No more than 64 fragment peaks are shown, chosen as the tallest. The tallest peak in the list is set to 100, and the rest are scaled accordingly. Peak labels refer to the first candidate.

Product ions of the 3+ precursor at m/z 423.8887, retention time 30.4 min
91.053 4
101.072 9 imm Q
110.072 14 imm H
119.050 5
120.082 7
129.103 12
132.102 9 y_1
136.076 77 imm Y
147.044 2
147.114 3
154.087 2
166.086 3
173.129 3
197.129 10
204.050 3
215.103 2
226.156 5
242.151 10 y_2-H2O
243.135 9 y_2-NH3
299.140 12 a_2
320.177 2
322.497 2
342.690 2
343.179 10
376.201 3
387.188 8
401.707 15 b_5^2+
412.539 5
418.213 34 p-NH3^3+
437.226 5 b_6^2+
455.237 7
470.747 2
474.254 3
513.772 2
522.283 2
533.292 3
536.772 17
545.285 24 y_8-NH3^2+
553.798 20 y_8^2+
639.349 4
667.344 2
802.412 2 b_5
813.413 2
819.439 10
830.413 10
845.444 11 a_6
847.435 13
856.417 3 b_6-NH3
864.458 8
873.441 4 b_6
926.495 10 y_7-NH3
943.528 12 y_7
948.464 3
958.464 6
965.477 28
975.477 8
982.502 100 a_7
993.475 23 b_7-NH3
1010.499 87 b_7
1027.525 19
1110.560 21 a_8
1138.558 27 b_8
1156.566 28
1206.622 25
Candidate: YYYRRAHQL
Match confidence: almost certain
Formula: C59H84N18O14; Theoretical neutral mass: 1268.6414 Da; Intensity explained: 65%; Backbone bonds with an ion: 6 of 8; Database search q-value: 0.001; Organism: Homo sapiens; Precursor neutral mass: 1268.644 Da; Order taken from the database: Y3-R5

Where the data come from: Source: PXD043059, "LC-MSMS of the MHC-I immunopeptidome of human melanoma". Sample organism: Homo sapiens. The sample: extract: MHC class I immunoprecipitated peptides. These are peptides measured without any protease digest. The mass spectrometer used for acquisition was orbitrap.